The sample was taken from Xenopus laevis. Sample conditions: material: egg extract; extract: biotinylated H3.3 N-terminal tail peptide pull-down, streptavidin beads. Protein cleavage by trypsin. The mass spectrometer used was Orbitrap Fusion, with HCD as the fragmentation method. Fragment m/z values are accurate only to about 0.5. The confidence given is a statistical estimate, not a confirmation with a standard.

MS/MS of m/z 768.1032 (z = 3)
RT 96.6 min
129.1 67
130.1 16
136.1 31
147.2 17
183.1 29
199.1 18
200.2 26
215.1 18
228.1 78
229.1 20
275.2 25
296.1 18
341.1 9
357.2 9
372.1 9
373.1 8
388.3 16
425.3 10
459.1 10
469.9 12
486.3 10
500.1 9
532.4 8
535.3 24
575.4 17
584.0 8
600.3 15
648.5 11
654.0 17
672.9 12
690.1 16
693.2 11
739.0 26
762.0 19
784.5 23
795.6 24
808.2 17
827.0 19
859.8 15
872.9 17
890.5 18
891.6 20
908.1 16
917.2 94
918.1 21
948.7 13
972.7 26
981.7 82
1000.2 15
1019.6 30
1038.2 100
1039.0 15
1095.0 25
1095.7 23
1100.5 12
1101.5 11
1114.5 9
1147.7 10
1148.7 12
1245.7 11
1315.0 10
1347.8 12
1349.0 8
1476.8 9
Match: LNLENEIESLKEELIFLKK (secure, 99%)
Mods: none | Formula: C105H176N24O33 | Calculated mass: 2301.2832 Da | Precursor error: +2.0 ppm | Share of listed intensity explained: 54% | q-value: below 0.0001 | Residues the ladder does not order: S9-L10, E13-L14
Ion assignments: 1038.2 y17++ | 917.2 y15++ | 981.7 y16++ | 228.1 b2+ | 129.1 y1-H2O+ | 1019.6 y8+ | 972.7 y16-H2O++ | 739.0 y12++ | 1095.0 y18++ | 275.2 y2+ | 535.3 y4+ | 795.6 y13++ | 890.5 y7+ | 147.2 y1+ | 908.1 y15-H2O++ | 388.3 y3+ | 859.8 y14++ | 1347.8 y11+ | 648.5 y5+ | 1147.7 y9+ | 341.1 b3+ | 1476.8 y12+ | 1349.0 y11+ isotope